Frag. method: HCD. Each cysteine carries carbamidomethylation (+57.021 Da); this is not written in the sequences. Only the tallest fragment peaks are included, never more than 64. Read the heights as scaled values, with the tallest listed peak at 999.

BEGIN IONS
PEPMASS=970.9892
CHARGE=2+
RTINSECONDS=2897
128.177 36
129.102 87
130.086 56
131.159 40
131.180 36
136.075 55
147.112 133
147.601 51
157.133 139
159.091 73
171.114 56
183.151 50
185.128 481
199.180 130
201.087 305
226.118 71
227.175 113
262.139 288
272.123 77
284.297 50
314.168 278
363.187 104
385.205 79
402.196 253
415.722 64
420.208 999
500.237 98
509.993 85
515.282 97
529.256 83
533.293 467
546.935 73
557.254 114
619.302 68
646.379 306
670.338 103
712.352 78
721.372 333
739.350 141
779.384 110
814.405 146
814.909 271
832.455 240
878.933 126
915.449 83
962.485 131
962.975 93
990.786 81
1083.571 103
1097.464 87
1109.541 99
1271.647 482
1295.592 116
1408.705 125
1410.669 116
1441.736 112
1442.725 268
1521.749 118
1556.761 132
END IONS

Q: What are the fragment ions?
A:
147.112,y1
262.139,y2
363.187,y3
420.208,y4
533.293,y5
646.379,y6
832.455,y7
1083.571,y9
1271.647,y11
1441.736,y13
721.372,y13++
1556.761,y14
814.405,y15++
878.933,y16++
185.128,b2
314.168,b3
385.205,b4
500.237,b5
557.254,b6
670.338,b7
1109.541,b11
1295.592,b12
1408.705,b13
1521.749,b14
129.102,y1-H2O
130.086,y1-NH3
402.196,y4-H2O
515.282,y5-H2O
739.350,b8-H2O
157.133,a2
962.485,prec-NH3++
171.114,int GL
199.180,int LI-CO
201.087,int AE
227.175,int LI
272.123,int AEA
159.091,Imm-W
814.909,y15++ M+1

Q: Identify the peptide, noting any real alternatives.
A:
- LAEADGLSTNHWLIGTDK, almost certain

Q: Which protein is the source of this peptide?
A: N-acetyl-D-glucosamine kinase (NAGK, Q9UJ70), residues 27 to 44.

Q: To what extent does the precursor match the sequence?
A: Calculation gives m/z 970.9893, hence an error of -0.1 ppm.

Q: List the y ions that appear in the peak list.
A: y1, y2, y3, y4, y5, y6, y7, y9, y11, y13, y14, y15 and y16.

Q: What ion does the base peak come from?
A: The signal at m/z 420.208 corresponds to y4, namely the last 4 residues (GTDK), charge 1+.